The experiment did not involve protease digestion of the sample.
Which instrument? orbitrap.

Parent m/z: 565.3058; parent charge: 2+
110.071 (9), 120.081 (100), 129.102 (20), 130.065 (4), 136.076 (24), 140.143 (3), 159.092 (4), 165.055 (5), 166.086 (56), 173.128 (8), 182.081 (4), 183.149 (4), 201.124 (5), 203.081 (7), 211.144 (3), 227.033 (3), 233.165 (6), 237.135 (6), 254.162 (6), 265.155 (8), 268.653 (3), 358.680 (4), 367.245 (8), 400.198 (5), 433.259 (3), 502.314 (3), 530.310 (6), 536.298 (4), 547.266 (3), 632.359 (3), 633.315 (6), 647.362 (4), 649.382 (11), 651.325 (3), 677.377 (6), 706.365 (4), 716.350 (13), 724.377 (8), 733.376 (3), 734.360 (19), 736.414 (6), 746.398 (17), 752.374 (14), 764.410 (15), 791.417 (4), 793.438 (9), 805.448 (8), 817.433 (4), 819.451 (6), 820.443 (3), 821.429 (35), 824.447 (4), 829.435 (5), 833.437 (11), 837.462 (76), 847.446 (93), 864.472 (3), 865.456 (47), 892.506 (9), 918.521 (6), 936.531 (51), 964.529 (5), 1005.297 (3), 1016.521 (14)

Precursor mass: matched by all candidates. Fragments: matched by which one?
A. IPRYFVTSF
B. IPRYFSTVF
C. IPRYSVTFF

Option B.

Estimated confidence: almost certain
Fragment ions: y1 166.086, y2 265.155, y8 1016.521, b2 211.144, b3 367.245, b4 530.310, b5 677.377, b6 764.410, b7 865.456, b8 964.529, b6-18 746.398, b7-18 847.446, a2 183.149, a4 502.314, a5 649.382, a6 736.414, a7 837.462, a8 936.531, internal-TV-28 173.128, internal-TV 201.124, internal-PR 254.162, internal-PRYFS 651.325, internal-PRYFST 752.374, F immonium 120.081, Y immonium 136.076